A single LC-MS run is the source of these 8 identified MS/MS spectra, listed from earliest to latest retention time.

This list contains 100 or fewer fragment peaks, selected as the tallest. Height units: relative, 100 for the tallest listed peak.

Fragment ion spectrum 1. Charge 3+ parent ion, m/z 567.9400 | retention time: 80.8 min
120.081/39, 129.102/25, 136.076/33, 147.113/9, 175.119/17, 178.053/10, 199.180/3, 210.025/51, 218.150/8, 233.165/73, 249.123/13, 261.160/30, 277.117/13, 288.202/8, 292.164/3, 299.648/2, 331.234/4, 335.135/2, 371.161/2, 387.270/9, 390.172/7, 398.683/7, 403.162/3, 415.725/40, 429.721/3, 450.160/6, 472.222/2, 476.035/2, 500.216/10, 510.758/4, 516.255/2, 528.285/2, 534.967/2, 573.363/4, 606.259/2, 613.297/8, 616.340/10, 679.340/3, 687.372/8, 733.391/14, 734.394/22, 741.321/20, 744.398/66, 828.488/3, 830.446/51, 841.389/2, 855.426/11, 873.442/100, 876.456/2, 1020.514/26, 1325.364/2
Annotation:
147.11 y1 +K
218.15 y2 +A
331.23 y3 +L
573.36 y5 +EL
733.39 y6 +C[Carbamidomethyl]
830.45 y7 +P
415.73 y7 2+
292.16 b2 +YK
741.32 b6
371.16 b6 2+
129.10 y1-H2O
335.14 internal-NGY
403.16 internal-C[Carbamidomethyl]EL
450.16 internal-NGYD
500.22 internal-PC[Carbamidomethyl]EL
613.30 internal-PC[Carbamidomethyl]ELL
136.08 Imm-Y
Interpretation: YKNGYDMPC[Carbamidomethyl]ELLAK (very high, 99%)
Molecular formula: C75H116N18O23S2; Precursor neutral mass: 1700.798 Da
Likely co-fragmented peptide: IFEGANDVLR, 2+, precursor 567.30. Ions: y1 175.12, b2 261.16, y2 288.20, y3 387.27, y5 616.34, y7 744.40, y8 873.44, y9 1020.51

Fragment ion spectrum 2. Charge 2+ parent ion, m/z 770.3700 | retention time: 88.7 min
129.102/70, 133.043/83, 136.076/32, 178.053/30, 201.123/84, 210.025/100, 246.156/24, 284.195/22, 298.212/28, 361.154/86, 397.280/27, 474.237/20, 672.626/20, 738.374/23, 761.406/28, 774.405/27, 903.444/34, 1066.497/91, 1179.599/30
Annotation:
246.16 y2 +AR
774.41 y7
903.44 y8 +E
1179.60 y10 +IY
201.12 b2 +SL
361.15 b3 +C[Carbamidomethyl]
474.24 b4 +I
133.04 Imm-C(cam)
136.08 Imm-Y
Interpretation: SLC[Carbamidomethyl]IYETNAIEAR (high, 90%)
Molecular formula: C65H106N18O23S; Precursor neutral mass: 1538.725 Da

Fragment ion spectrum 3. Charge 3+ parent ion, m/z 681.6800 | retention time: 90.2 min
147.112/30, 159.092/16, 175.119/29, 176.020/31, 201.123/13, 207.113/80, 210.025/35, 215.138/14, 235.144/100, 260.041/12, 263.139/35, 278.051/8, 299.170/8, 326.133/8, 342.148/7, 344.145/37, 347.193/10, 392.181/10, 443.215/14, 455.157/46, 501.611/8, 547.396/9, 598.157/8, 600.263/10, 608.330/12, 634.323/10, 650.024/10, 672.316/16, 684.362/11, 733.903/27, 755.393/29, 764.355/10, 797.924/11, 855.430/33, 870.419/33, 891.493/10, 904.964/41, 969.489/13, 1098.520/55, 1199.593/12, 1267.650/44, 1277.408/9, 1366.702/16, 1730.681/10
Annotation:
147.11 y1 +K
347.19 y3 +AE
1267.65 y11
634.32 y11 2+
1366.70 y12 +V
797.92 y14 2+ +EV
855.43 y15 2+ +D
904.96 y16 2+ +V
207.11 a2
326.13 internal-VDE-H2O
344.15 internal-VDE
443.22 internal-VDEV
Interpretation: YAVDEVVFNDKTTTIAEK (high, 90%)
Molecular formula: C91H143N21O32; Precursor neutral mass: 2042.018 Da

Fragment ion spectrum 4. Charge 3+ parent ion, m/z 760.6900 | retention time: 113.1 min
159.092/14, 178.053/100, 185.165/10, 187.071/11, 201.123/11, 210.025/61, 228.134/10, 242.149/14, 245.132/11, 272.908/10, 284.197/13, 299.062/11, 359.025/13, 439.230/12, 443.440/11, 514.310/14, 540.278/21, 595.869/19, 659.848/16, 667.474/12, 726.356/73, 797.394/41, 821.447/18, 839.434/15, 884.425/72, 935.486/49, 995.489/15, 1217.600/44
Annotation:
439.23 y3 +YTR
540.28 y4 +T
726.36 y5 +W
797.39 y6 +A
884.43 y7 +S
159.09 Imm-W
Interpretation: VKNAFFMDAEDQSAWTYTR (high, 90%)
Molecular formula: C102H146N26O32S; Precursor neutral mass: 2279.048 Da

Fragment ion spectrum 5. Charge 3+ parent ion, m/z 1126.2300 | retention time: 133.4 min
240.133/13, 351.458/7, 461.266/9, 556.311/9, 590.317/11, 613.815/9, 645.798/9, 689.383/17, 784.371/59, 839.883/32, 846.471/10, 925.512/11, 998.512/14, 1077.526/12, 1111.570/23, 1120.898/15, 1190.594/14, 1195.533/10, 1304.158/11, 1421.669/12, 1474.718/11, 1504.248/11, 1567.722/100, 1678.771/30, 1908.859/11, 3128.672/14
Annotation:
461.27 y4
590.32 y5 +E
689.38 y6 +V
925.51 y8 +HV
1567.72 y13
784.37 y13 2+
1304.16 y22 2+
556.31 b5
998.51 b9
613.82 b11 2+ +ID
1678.77 y14-NH3
839.88 y14-NH3 2+
240.13 b2-H2O
Interpretation: EKLNADVEVIDLQTIQPWDEDHVVESVQK (high, 90%)
Molecular formula: C148H234N38O52; Precursor neutral mass: 3375.668 Da

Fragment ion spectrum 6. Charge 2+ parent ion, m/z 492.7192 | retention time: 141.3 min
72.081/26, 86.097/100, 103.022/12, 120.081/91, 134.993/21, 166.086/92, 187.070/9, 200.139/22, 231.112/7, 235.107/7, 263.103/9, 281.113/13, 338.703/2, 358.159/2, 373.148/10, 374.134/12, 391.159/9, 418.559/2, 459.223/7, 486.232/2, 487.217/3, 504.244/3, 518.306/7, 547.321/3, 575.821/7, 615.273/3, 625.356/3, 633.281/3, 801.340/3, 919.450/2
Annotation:
166.09 y1 +F
281.11 y2 +D
391.16 b3 +QFD
504.24 b4 +L
633.28 b5 +E
263.10 y2-H2O
373.15 b3-H2O
374.13 b3-NH3
486.23 b4-H2O
487.22 b4-NH3
615.27 b5-H2O
801.34 b7-H2O
187.07 internal-AD
358.16 internal-DLE
86.10 Imm-L/I
120.08 Imm-F
Interpretation: QFDLEADF (very high, 99%)
Molecular formula: C45H61N9O16; Precursor neutral mass: 983.424 Da

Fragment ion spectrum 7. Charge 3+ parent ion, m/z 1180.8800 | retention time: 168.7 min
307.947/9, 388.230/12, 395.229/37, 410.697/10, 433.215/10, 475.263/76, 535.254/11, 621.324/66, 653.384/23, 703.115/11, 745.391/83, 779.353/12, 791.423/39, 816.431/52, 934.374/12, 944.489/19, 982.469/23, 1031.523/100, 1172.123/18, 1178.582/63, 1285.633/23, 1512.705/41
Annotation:
388.23 y3 +NVR
475.26 y4 +S
745.39 y7 +GNV
816.43 y8 +A
944.49 y9 +Q
1031.52 y10 +S
1178.58 y11 +F
1512.71 y14 +GNY
982.47 b10
Interpretation: SGFSVYVGNAPFQTTEDDLGNYFSQAGNVSNVR (high, 90%)
Molecular formula: C155H226N42O54; Precursor neutral mass: 3539.618 Da

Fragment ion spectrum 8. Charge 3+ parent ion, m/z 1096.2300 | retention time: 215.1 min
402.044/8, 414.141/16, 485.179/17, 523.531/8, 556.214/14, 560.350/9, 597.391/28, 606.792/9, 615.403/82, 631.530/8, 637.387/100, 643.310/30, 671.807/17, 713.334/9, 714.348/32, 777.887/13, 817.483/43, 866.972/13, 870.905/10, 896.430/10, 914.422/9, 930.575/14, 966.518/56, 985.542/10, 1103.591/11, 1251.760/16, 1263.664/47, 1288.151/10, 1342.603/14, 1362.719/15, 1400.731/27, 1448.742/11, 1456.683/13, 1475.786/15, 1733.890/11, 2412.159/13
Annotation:
560.35 y5
817.48 y8 +GSL
930.58 y9 +L
1263.66 y12 +DSM
1362.72 y13 +V
866.97 y17 2+
1448.74 y27 2+
713.33 b7
1342.60 b12
Interpretation: FGEGPPQQELQMIVGEALVDSMLGSLAVSKR (high, 90%)
Molecular formula: C143H236N38O46S2; Precursor neutral mass: 3285.668 Da

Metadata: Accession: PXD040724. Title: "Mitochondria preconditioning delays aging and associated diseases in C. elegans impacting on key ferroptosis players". Sampled organism(s): Caenorhabditis elegans. The sample: material: whole worms; extract: tryptic digest of worm lysate. Proteins were proteolysed with trypsin. Instrument of acquisition: Q Exactive.